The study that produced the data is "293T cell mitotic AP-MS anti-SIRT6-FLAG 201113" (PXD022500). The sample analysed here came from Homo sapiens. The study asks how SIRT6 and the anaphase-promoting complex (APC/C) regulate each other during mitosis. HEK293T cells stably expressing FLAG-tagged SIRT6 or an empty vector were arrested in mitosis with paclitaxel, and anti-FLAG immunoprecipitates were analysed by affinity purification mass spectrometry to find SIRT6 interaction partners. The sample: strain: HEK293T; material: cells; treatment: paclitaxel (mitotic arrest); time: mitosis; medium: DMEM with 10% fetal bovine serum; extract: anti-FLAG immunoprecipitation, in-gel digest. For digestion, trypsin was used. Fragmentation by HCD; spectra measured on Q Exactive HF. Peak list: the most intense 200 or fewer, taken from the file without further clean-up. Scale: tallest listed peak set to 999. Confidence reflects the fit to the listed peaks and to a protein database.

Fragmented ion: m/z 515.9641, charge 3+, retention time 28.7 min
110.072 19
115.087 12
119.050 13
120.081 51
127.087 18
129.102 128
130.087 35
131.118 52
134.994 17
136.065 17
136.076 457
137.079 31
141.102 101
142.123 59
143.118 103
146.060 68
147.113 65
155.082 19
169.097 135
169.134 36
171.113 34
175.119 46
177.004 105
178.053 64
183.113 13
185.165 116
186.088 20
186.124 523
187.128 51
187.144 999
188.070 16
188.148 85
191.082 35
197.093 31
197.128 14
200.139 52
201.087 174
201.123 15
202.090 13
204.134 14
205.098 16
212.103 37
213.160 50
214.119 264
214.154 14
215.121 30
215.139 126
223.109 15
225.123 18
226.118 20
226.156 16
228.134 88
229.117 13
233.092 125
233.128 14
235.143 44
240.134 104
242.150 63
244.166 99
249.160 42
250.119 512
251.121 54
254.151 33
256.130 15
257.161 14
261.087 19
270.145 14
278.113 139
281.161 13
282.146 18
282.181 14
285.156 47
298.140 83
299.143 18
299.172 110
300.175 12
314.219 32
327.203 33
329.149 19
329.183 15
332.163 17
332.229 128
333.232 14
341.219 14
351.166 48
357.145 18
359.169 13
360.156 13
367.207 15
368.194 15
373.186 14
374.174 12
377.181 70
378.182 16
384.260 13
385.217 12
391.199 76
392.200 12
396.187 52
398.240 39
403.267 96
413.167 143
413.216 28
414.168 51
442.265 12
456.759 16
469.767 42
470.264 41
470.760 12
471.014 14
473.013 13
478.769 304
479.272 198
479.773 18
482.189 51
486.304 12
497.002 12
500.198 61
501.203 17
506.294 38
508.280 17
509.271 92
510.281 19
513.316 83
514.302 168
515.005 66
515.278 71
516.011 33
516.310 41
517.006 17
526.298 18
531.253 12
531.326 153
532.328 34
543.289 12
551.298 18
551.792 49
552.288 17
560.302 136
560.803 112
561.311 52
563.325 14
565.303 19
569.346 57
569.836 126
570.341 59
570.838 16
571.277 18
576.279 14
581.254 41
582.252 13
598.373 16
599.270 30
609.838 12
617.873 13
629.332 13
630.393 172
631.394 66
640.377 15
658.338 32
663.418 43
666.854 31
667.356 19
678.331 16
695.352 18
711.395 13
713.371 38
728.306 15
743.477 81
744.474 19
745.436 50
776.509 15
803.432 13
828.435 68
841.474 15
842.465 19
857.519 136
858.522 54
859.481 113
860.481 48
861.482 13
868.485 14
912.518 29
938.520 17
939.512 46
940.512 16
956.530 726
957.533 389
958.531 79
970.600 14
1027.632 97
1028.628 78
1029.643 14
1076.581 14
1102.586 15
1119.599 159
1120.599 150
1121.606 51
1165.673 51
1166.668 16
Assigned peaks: 147.113 y1, 332.229 y2, 403.267 y3, 531.326 y4, 630.393 y5, 743.477 y6, 857.519 y7, 970.600 y8, 1027.632 y9, 278.113 b2, 391.199 b3, 576.279 b5, 129.102 y1-H2O, 130.087 y1-NH3, 314.219 y2-H2O, 513.316 y4-H2O, 514.302 y4-NH3, 569.836 y10-NH3++, 261.087 b2-NH3, 373.186 b3-H2O, 374.174 b3-NH3, 250.119 a2, 285.156 internal GIN, 299.172 internal IQG, 327.203 internal NLV, 341.219 internal INL, 385.217 internal QAK(+57.02), 398.240 internal GINL, 413.216 internal QGIN, 136.076 Imm-Y, 137.079 Imm-Y 13C, 251.121 a2 13C, 300.175 internal IQG 13C, 333.232 y2 13C, 392.200 b3 13C, 532.328 y4 13C, 570.341 y10-NH3++ 13C, 570.838 y10-NH3++ 13C2, 631.394 y5 13C, 744.474 y6 13C, 858.522 y7 13C, 1028.628 y9 13C
Sequence: NYIQGINLVQAK(+57.02)K
Probability: 90%
Chemical formula: C69H116N20O20 | Monoisotopic mass: 1544.8675 Da | Precursor mass error: +1.9 ppm | Bonds covered: 11 of 12 | Organism: Homo sapiens